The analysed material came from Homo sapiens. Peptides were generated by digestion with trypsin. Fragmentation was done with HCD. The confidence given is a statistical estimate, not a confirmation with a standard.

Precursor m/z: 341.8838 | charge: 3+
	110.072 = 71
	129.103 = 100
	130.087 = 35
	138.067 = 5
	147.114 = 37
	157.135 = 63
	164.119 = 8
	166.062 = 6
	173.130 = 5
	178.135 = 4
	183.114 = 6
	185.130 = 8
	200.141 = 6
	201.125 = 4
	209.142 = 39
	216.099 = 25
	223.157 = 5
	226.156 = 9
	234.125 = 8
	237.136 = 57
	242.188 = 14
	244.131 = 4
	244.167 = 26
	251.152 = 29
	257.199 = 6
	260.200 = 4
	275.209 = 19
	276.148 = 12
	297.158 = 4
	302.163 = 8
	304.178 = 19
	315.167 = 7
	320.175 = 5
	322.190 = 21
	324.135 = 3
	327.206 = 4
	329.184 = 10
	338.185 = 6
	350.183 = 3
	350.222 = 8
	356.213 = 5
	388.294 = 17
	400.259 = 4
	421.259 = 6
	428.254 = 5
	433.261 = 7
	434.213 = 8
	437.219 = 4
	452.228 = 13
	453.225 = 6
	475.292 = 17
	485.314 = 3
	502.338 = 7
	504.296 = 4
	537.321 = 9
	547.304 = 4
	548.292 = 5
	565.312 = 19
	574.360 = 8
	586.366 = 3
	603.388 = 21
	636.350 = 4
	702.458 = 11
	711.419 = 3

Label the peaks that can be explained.
147.11 y(1)+, 275.21 y(2)+, 388.29 y(3)+, 502.34 y(4)+, 603.39 y(5)+, 702.46 y(6)+, 185.13 b(2)+, 322.19 b(3)+, 421.26 b(4)+, 636.35 b(6)+, 129.10 y(1)-H2O+, 130.09 y(1)-NH3+, 257.20 y(2)-H2O+, 485.31 y(4)-NH3+, 304.18 b(3)-H2O+, 504.30 b(5)-H2O+, 157.14 a(2)+, 297.16 VTN-H2O internal, 315.17 VTN internal, 320.18 HVT-H2O internal, 329.18 TNI internal, 338.19 HVT internal, 350.22 LHV internal, 428.25 VTNI internal, 452.23 HVTN internal, 110.07 immonium H

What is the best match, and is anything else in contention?
ALHVTNIKK (99%)

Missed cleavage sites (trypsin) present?
Missed sites: 1, after K8.

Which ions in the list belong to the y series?
y1, y2, y3, y4, y5 and y6.

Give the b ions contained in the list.
b2, b3, b4 and b6.